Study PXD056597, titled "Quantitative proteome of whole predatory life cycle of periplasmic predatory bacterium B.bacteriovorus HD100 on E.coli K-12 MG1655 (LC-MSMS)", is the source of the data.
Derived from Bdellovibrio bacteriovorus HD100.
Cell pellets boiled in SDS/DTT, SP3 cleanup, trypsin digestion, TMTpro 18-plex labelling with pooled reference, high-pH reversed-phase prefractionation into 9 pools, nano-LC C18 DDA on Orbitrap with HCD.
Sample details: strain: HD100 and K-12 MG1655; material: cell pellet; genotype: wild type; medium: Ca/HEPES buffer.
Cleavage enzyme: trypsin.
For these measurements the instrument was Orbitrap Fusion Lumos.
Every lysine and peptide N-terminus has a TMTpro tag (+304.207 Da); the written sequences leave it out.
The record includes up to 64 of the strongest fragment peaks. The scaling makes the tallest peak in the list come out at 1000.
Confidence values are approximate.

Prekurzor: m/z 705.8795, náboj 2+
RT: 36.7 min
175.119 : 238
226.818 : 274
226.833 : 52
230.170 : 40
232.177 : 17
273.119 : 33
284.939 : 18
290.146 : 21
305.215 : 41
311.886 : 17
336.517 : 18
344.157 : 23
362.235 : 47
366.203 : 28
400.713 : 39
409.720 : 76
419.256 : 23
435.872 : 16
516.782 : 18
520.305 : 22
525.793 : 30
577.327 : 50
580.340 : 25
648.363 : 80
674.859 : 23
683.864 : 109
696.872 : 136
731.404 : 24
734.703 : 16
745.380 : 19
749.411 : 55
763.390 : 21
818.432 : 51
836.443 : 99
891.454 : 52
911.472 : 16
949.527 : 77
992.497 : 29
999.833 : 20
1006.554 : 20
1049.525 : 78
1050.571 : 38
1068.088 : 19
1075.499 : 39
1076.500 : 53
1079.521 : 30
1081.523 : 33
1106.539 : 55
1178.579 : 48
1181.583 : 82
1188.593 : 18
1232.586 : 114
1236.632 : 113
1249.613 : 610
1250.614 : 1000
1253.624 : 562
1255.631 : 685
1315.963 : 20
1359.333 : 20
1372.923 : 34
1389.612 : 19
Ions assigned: {"y1": 175.119, "precursor-H2O++": 696.872, "b11": 1236.632, "b7": 836.443, "b5": 648.363, "y11": 1049.525, "b8": 949.527, "b6": 749.411, "y9": 891.454, "b7-H2O": 818.432, "b4": 577.327, "b1": 362.235, "whole tag": 305.215, "b9": 1050.571, "y2-NH3": 273.119, "y10": 992.497, "b6-H2O": 731.404, "y3-NH3": 344.157, "b2": 419.256, "b3": 520.305, "y2": 290.146, "y7": 763.390, "y7-H2O": 745.380}
Interpretation: GGTGATSLTADR
Confidence: likely, 65%
Runners-up: GGTGATSITADR [long shot, 35%]
The sequence fits with Ile and with Leu.
Precursor neutral mass: 1409.744 Da